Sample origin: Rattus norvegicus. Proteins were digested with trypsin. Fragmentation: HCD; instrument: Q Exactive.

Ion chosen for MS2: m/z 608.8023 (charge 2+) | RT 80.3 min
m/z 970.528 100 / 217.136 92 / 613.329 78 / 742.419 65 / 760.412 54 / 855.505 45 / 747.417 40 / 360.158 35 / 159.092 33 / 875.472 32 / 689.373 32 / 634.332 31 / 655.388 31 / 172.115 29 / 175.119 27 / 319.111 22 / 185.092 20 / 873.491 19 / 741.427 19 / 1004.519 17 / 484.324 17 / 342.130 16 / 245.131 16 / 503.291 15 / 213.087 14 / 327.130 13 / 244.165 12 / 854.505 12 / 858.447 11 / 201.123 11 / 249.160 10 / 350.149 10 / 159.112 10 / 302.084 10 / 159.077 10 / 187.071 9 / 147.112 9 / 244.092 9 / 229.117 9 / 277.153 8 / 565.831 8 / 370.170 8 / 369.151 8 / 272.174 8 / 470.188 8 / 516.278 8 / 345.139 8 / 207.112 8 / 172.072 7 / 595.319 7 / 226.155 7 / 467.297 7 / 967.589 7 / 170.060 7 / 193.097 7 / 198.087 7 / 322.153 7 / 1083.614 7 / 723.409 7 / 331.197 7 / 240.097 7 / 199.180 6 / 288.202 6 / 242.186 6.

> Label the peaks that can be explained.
{"747.417": "y6", "875.472": "y7", "634.332": "y5", "175.119": "y1", "185.092": "a2", "1004.519": "y8", "342.130": "b3", "503.291": "y4", "213.087": "b2", "858.447": "y7-17", "470.188": "b4", "288.202": "y2"}

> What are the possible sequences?
1) DPEQLMNTLR - confident
Probably mixed in: MIDLSGNPVLR (2+, m/z 607.83): b2 245.131, b3 360.158, y4 484.324, y6 655.388, y7 742.419, y8 855.505, y9 970.528, y10 1083.614